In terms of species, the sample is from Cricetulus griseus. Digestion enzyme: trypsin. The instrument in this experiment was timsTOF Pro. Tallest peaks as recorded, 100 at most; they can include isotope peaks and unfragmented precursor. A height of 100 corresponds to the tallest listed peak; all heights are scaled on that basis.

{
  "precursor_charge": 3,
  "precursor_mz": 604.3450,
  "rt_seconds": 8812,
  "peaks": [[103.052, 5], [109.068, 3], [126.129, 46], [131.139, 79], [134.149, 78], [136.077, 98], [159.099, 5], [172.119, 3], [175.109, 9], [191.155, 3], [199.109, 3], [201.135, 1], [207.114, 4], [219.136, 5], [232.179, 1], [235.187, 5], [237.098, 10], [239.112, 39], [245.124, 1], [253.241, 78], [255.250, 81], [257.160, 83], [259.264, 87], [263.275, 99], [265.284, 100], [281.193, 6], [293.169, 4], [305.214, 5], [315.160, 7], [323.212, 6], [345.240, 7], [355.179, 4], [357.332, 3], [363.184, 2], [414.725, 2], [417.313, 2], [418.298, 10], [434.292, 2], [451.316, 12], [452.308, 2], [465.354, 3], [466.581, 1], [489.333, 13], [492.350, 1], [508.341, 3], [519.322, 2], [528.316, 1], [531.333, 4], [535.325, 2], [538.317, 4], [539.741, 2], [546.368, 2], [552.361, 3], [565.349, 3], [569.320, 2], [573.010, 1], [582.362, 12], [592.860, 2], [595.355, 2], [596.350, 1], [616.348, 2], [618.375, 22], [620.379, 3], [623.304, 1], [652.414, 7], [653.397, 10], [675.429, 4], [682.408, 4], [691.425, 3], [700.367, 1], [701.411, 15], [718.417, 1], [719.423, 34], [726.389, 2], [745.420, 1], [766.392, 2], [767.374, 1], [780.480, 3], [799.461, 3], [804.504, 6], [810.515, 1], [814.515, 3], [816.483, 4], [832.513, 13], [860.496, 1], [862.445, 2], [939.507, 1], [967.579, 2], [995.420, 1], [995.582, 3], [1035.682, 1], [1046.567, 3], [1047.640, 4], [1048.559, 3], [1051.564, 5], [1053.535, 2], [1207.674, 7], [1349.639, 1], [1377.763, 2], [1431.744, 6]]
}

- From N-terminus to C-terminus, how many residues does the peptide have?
  10 residues in total.

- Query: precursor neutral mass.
  Result 1810.013 Da; calc: (m/z − 1.00728) × 3.

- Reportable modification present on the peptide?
  Yes, record a TMTpro tag on the N-terminus and a TMTpro tag on K10.

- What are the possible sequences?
  (+304.21)-LAETLYYAMK(+304.21) [almost certain]

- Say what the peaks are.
  reporter ion: 126.129
reporter ion: 131.139
reporter ion: 134.149
imm(Y): 136.077
cleaved tag: 305.214
b(1): 418.298
y(1)-NH3: 434.292
y(1): 451.316
b(2): 489.333
y(2): 582.362
b(3): 618.375
y(3): 653.397
b(4)-H2O: 701.411
b(4): 719.423
b(5)-H2O: 814.515
b(5): 832.513
a(6): 967.579
b(6): 995.582

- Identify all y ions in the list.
  y1, y2 and y3.

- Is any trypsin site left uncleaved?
  No site was missed.

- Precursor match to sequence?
  The mass error is -3.5 ppm, as the calculated m/z is 604.3471.

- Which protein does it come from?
  Annexin (H671_1g1311, A0A061IML2), residues 395 to 404; it is shared, with other genes numbering 1.